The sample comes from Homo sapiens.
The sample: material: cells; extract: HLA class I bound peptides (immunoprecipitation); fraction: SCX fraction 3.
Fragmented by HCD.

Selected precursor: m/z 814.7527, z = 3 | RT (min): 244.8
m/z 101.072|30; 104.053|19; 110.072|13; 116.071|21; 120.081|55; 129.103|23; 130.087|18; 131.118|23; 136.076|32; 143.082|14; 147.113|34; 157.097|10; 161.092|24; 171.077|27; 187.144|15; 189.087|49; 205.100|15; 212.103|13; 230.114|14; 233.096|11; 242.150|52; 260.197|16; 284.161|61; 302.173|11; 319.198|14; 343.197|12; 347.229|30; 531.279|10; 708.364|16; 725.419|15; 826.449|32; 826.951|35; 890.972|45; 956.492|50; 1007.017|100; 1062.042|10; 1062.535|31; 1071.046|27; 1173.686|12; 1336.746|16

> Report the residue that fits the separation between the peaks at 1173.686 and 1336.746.
Here the gap is 163.060, a match for tyrosine (Y) with its residue mass of 163.063.

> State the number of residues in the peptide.
The peptide is 21 residues long.

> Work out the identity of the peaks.
147.113  y1 +K
260.197  y2 +L
347.229  y3 +S
1173.686  y10
1336.746  y11 +Y
725.419  y12^2 +I
826.449  y14^2 +SD
890.972  y15^2 +E
956.492  y16^2 +M
1007.017  y17^2 +T
1071.046  y18^2 +Q
189.087  b2 +ST
302.173  b3 +L
531.279  b5 +QT
129.103  y1-H2O
130.087  y1-NH3
1062.042  y18-H2O^2
1062.535  y18-NH3^2
171.077  b2-H2O
284.161  b3-H2O
161.092  a2
205.100  int. TM-CO
212.103  int. QT-H2O
230.114  int. QT
233.096  int. TM
242.150  int. LQ
343.197  int. TLQ
101.072  imm Q
104.053  imm M
136.076  imm Y
826.951  y14^2+i

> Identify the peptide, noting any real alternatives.
STLQTMESDIYTEVRELVSLK [near certain, 99%]